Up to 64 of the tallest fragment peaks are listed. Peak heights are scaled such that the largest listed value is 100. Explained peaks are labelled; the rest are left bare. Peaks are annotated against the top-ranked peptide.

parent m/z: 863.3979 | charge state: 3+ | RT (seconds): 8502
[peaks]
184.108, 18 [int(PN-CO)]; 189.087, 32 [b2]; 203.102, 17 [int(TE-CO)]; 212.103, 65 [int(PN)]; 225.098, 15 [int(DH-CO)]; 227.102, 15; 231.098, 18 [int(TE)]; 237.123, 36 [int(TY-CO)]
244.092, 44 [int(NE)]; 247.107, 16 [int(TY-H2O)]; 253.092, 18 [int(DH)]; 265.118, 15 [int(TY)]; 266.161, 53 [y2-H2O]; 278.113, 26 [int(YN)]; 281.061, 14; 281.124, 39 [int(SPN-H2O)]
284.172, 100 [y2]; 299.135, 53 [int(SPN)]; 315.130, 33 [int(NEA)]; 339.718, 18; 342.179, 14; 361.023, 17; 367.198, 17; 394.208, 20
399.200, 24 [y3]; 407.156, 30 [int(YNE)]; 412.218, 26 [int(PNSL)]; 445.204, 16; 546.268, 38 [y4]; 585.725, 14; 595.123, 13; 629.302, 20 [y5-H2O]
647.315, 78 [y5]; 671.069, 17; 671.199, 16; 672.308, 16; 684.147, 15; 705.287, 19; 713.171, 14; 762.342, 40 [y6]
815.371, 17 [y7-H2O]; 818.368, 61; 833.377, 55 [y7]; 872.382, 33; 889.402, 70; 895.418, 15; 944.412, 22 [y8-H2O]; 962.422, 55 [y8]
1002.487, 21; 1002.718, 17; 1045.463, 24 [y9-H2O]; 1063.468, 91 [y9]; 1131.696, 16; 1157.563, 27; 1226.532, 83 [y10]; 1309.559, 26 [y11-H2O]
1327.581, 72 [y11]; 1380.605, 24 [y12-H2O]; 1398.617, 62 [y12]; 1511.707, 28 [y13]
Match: TSPNSLYNEALATYTEADTFDHK, 99%
Modified residues: none; Mass error: +0.2 ppm; Intensity explained: 73%; Backbone bonds with an ion: 13 of 22; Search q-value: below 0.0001; Organism: Chlorobaculum tepidum; Neutral mass: 2587.172 Da; Residues the ladder does not order: T1-S2, P3-A10, H22-K23

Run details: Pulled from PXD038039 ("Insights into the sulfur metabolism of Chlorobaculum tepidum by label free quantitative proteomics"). The biological source of the sample is Chlorobaculum tepidum TLS. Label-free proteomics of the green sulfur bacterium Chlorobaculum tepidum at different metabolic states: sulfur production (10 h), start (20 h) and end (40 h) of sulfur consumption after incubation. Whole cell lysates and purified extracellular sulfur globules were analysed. Recorded for this sample: material: whole cell lysate; time: 40 hours post incubation. Enzyme: trypsin. Spectra were acquired by HCD fragmentation.